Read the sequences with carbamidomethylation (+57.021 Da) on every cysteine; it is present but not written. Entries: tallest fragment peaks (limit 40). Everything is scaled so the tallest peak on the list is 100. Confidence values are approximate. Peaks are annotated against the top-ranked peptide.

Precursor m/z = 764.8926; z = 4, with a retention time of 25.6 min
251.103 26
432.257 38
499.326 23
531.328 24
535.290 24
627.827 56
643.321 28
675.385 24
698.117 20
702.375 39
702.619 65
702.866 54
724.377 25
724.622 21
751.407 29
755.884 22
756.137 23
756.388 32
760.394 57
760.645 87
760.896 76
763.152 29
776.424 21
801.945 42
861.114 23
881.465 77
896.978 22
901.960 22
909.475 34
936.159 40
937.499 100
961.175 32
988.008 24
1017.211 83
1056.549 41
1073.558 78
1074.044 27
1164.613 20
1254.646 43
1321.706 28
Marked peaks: 432.257 = y(4), 531.328 = y(5) +V, 751.407 = y(7) +GY, 909.475 = y(9) +GT, 1056.549 = y(10) +F, 1254.646 = y(12) +PT, 627.827 = y(12)^2+, 760.394 = y(14)^2+ +QH, 988.008 = y(18)^2+, 861.114 = y(23)^3+, 936.159 = y(25)^3+ +PK, 251.103 = b(2) +YS, 901.960 = b(15)^2+, 760.896 = b(13)-17^2+, 760.645 = precursor-17^4+
ID: YSPKDTYKVDQVIQHPTFGTGYVSAVR (0.90)
PTMs: none
Chemical formula: C139H210N36O42
Mass error: +0.3 ppm
Bonds covered: 10 of 26

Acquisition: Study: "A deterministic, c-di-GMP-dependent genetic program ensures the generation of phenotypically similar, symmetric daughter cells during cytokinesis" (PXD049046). The specimen is from Myxococcus xanthus. Sample conditions: material: cells; treatment: biotin 100 µM and cephalexin 35 µg/ml; time: 4 h; medium: 1% CTT liquid medium; extract: streptavidin enrichment of biotinylated proteins, on-bead tryptic digest. Peptides were produced with trypsin as the protease. Spectra were acquired by HCD fragmentation; the instrument was Orbitrap Exploris 480.